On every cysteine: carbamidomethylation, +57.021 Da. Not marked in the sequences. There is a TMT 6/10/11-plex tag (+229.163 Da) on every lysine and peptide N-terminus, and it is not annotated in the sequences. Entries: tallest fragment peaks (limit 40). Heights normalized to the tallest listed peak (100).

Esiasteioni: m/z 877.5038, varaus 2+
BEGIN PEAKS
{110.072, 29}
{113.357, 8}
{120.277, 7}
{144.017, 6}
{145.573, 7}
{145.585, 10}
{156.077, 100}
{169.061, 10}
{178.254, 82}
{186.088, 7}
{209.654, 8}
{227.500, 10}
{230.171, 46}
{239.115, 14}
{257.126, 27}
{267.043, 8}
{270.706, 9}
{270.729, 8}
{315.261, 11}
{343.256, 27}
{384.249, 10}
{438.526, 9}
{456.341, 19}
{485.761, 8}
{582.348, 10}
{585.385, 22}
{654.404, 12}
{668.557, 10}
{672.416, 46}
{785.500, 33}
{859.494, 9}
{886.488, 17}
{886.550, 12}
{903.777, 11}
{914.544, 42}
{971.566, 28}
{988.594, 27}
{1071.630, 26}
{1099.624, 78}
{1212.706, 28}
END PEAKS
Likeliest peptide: LLESIEGQLIATTH
Confidence in the match: high, 99%
Formula: C75[13C]4H133N18[15N]O25
Calculated monoisotopic mass: 1752.9825 Da
Protein's organism: Desulfitobacterium hafniense
Precursor neutral mass: 1752.993 Da
Termini: one end was not made by the enzyme
Residues whose order the peaks leave open: I10-T12
Peak assignments: 110.072 [H immonium], 156.077 [y_1], 186.088 [internal-GQ], 230.171 [whole tag], 239.115 [y_2-H2O], 257.126 [y_2], 315.261 [a_1], 343.256 [b_1], 456.341 [b_2], 585.385 [b_3], 654.404 [b_4-H2O], 672.416 [b_4], 785.500 [b_5], 886.550 [a_6], 914.544 [b_6], 971.566 [b_7], 1071.630 [a_8], 1099.624 [b_8], 1212.706 [b_9]

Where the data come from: Origin (species): Desulfitobacterium hafniense DCB-2. Sample details: strain: DCB-2; material: cells; extract: OFF-Gel peptide fraction; fraction: 02. Digestion: trypsin. Tandem mass spectra were obtained on Orbitrap Fusion Lumos by means of HCD fragmentation.